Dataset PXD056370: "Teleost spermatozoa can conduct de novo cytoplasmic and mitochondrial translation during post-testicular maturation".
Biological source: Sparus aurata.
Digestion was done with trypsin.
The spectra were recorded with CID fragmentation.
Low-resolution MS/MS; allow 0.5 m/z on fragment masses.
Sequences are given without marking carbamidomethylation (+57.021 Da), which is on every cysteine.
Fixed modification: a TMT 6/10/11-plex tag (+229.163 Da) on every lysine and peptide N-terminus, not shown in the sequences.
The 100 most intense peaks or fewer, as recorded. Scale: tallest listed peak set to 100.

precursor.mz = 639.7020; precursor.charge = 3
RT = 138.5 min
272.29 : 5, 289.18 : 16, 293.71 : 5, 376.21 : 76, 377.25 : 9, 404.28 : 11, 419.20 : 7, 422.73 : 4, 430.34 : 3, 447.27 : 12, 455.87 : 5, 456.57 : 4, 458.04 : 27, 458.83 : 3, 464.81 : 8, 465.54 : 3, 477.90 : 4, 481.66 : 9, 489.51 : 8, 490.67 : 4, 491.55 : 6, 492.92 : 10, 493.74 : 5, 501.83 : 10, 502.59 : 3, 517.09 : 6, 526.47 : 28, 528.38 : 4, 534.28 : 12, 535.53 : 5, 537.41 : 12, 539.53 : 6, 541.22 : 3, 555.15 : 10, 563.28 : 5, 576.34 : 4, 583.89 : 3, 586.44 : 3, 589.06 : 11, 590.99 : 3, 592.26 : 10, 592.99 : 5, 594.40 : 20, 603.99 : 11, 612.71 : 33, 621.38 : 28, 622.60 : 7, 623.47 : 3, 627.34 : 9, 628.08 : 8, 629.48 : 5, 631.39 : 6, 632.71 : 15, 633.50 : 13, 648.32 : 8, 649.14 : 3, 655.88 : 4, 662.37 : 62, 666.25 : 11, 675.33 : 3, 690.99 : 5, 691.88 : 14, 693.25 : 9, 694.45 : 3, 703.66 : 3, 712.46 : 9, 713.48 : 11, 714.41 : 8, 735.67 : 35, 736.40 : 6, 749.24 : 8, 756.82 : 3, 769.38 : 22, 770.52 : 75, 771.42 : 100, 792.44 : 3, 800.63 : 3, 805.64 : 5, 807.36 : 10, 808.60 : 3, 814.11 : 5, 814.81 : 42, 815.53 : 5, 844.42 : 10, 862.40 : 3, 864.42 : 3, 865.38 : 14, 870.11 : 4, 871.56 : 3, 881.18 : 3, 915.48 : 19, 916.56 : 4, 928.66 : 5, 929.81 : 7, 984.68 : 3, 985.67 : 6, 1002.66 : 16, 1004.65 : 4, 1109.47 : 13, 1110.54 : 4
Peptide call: ALESTIAPIVVFASNR (high)
Error: -4.8 ppm
Matched intensity: 44%
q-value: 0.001
Protein's organism: Sparus aurata
Measured neutral mass: 1916.084 Da
Order not fixed by the main ion series: A1-I6, P8-I9, N15-R16
Ions assigned: 289.18 = y_2, 376.21 = y_3, 377.25 = y_3 M+1, 447.27 = y_4, 492.92 = y_9-H2O²⁺, 501.83 = y_9²⁺, 537.41 = y_10²⁺, 576.34 = y_5-H2O, 603.99 = b_10-H2O²⁺, 612.71 = b_10²⁺, 662.37 = b_11²⁺, 693.25 = y_6, 694.45 = y_6 M+1, 713.48 = b_5-H2O, 735.67 = b_12²⁺, 771.42 = b_13²⁺, 792.44 = y_7, 814.81 = b_14²⁺, 844.42 = b_6, 915.48 = b_7, 916.56 = b_7 M+1, 1002.66 = y_9